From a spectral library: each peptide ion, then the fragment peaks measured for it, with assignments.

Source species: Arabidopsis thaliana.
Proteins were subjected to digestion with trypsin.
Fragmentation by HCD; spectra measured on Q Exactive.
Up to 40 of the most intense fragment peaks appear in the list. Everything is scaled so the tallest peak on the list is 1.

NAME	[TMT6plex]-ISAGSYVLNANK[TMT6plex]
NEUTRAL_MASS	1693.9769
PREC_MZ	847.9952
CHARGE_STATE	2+
ProductMz;int;assignment
1537.851;0.384;
1536.855;0.215;
1535.841;0.059;
1521.863;0.062;
1520.825;0.082;
1466.809;0.069;
1465.828;0.088;
1352.738;0.351;y11
1337.706;0.070;
1320.688;0.089;
1319.714;0.079;b11
1265.699;0.112;y10
1205.660;0.101;b10
1194.665;0.192;y9
1177.649;0.071;y9-NH3
1134.630;0.177;b9
1089.626;0.068;
1050.620;0.083;y7
1020.594;0.199;b8
907.508;0.368;b7
887.555;0.160;y6
839.485;0.316;prec-NH3 2+
838.989;0.192;prec-H2O 2+
808.439;0.317;b6
788.483;0.295;y5
780.444;0.092;a6
675.398;0.287;y4
645.376;0.201;b5
561.356;0.208;y3
558.344;0.106;b4
520.339;0.069;
501.323;0.160;b3
490.319;0.197;y2
473.336;0.064;
430.286;0.253;b2
376.275;0.198;y1
343.254;0.390;b1
315.259;0.331;a1
230.170;1.000;cleaved tag
173.445;0.081;
$$$$
Assignment confidence: secure

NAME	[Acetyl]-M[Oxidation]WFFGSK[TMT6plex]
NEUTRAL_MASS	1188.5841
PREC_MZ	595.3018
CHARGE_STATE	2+
ProductMz;int;assignment
1035.577;0.117;
1033.569;0.613;
1000.546;0.099;y6
853.500;0.077;
833.440;0.081;
814.465;0.290;y5
752.447;0.057;
740.412;0.231;
720.459;0.115;
719.953;0.106;
712.422;0.148;
667.397;1.000;y4
666.400;0.054;
663.915;0.268;
663.416;0.241;
627.329;0.273;
578.363;0.072;
520.328;0.810;y3
492.266;0.063;y6-NH3 2+
489.359;0.068;
463.305;0.151;y2
455.280;0.118;
433.294;0.143;
376.275;0.382;y1
376.131;0.234;b2
357.067;0.129;
355.070;0.067;
348.138;0.075;a2
337.151;0.138;
334.154;0.087;int. WF
306.159;0.304;int. WF-CO
289.133;0.133;
285.009;0.075;
248.180;0.057;
230.169;0.278;cleaved tag
190.053;0.525;b1
182.093;0.060;
173.448;0.191;
159.091;0.806;W immonium
120.081;0.138;F immonium
$$$$
Assignment confidence: secure

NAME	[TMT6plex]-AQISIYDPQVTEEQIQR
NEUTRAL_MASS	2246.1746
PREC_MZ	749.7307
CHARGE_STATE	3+
ProductMz;int;assignment
1345.697;0.269;
1342.688;0.566;
1341.691;0.248;
1270.651;0.125;
1227.631;0.286;y10
1130.579;0.125;y9
1124.546;0.132;
1113.553;0.135;y9-NH3
1066.563;0.129;
1053.510;0.146;
1020.556;1.000;b7
1002.523;0.504;y8
967.495;0.203;
906.431;0.451;
905.517;0.263;
903.453;0.894;y7
838.446;0.143;
802.405;0.240;y6
791.413;0.134;
742.466;0.513;b5
741.403;0.151;
724.456;0.129;b5-H2O
718.909;0.156;
718.662;0.226;
709.409;0.128;
673.363;0.243;y5
662.371;0.174;
629.382;0.602;b4
611.371;0.265;b4-H2O
594.382;0.403;
544.320;0.152;y4
542.350;0.242;b3
533.328;0.153;
434.260;0.196;
429.265;0.290;b2
376.275;0.203;
230.170;0.376;cleaved tag
226.118;0.491;int. PQ
175.119;0.146;y1
136.076;0.299;Y immonium
$$$$
Assignment confidence: secure

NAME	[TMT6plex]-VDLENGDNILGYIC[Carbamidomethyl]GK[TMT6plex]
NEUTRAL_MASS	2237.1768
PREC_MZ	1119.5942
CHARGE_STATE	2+
ProductMz;int;assignment
1279.655;0.235;
1278.684;0.638;
1277.670;0.418;
1266.682;0.216;y9
1260.684;0.518;
1259.664;0.241;
1249.655;0.274;y9-NH3
1199.605;0.263;b9
1191.637;0.332;
1111.588;0.525;
1111.072;0.483;prec-NH3 2+
1086.524;0.327;b8
1040.547;0.224;
1039.572;0.299;y7
1021.512;0.339;
972.477;0.350;b7
960.529;0.516;
959.506;0.414;
926.491;0.461;y6
867.468;0.233;
866.462;0.196;
706.409;0.230;y4
686.382;0.283;b4
665.392;0.203;
630.402;0.686;
593.323;0.578;y3
557.349;0.206;b3
543.366;0.282;
444.263;0.616;b2
433.293;0.238;y2
430.284;0.218;
407.920;0.195;
395.224;0.234;
376.272;0.488;y1
367.237;0.198;
329.240;0.513;b1
301.242;0.239;a1
230.170;1.000;cleaved tag
173.460;0.799;
173.441;0.279;
$$$$
Assignment confidence: secure